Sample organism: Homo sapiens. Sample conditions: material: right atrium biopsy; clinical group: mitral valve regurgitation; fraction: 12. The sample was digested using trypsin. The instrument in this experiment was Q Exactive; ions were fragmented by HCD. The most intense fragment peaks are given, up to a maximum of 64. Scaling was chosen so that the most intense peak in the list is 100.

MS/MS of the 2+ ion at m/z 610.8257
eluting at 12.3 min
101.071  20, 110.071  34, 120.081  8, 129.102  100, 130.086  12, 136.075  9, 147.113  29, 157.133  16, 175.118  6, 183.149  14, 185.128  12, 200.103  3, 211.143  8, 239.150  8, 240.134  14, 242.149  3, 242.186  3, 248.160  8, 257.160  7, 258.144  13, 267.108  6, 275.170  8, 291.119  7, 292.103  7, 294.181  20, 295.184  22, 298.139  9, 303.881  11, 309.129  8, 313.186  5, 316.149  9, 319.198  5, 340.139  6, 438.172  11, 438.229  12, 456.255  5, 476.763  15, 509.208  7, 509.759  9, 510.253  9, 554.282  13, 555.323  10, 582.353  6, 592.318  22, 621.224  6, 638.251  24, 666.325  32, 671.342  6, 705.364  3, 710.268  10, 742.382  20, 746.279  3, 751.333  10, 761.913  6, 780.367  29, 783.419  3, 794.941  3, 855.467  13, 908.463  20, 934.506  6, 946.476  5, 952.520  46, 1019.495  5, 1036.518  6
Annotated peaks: 147.113: y1+, 275.170: y2+, 438.229: y3+, 666.325: y5+, 780.367: y6+, 908.463: y7+, 1036.518: y8+, 554.282: y9++, 185.128: b2+, 313.186: b3+, 555.323: b5+, 783.419: b7+, 946.476: b8+, 129.102: y1-H2O+, 130.086: y1-NH3+, 257.160: y2-H2O+, 258.144: y2-NH3+, 1019.495: y8-NH3+, 510.253: y8-NH3++, 157.133: a2+, 101.071: imm(Q), 136.075: imm(Y)
Proposed sequence: LAQKNPMYQK
Conf.: very strong
Molecular formula: C54H89N15O15S
Mass error: -1.2 ppm
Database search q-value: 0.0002
Organism: Homo sapiens
Order not fixed by the main ion series: P6-M7